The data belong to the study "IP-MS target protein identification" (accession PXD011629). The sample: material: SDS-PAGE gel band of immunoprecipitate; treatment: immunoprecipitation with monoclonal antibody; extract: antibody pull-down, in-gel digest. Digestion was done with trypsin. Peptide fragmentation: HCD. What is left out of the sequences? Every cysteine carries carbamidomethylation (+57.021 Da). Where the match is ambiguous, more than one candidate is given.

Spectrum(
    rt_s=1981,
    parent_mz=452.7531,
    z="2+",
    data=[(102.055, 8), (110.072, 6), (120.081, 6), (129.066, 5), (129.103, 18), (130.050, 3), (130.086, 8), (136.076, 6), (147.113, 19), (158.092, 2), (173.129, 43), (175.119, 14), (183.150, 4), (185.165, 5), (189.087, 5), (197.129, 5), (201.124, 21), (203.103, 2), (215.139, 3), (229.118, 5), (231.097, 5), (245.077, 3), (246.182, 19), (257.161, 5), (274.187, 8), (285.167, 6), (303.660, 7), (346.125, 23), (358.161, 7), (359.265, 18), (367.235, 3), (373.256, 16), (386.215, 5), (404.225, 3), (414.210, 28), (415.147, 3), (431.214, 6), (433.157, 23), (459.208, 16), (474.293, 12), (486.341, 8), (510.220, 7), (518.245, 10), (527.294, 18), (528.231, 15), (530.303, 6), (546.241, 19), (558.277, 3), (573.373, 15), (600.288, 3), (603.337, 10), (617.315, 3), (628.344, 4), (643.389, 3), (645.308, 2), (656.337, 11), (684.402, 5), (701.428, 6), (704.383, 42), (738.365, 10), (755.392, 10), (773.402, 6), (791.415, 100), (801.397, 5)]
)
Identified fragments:
m/z 147.113: y1
m/z 246.182: y2
m/z 359.265: y3
m/z 474.293: y4
m/z 603.337: y5
m/z 704.383: y6
m/z 791.415: y7
m/z 201.124: b2
m/z 431.214: b4
m/z 546.241: b5
m/z 129.103: y1-H2O
m/z 130.086: y1-NH3
m/z 773.402: y7-H2O
m/z 528.231: b5-H2O
m/z 173.129: a2
m/z 518.245: a5
m/z 189.087: internal ST
m/z 203.103: internal TE-CO
m/z 229.118: internal DL
m/z 231.097: internal TE
m/z 245.077: internal ED
m/z 346.125: internal TED
m/z 358.161: internal EDL
m/z 433.157: internal STED
m/z 459.208: internal TEDL
m/z 102.055: immonium E
Leading candidate: ISTEDLVK
Match confidence: confident
Chemical formula: C39H69N9O15
Monoisotopic mass: 903.4913 Da
Precursor mass error: +0.4 ppm
Intensity explained: 64%
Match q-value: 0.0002
Protein: Dedicator of cytokinesis protein 10 (DOCK10, Q96BY6)
Protein's organism: Homo sapiens
Measured neutral mass: 903.492 Da
Stretches of unproven order: none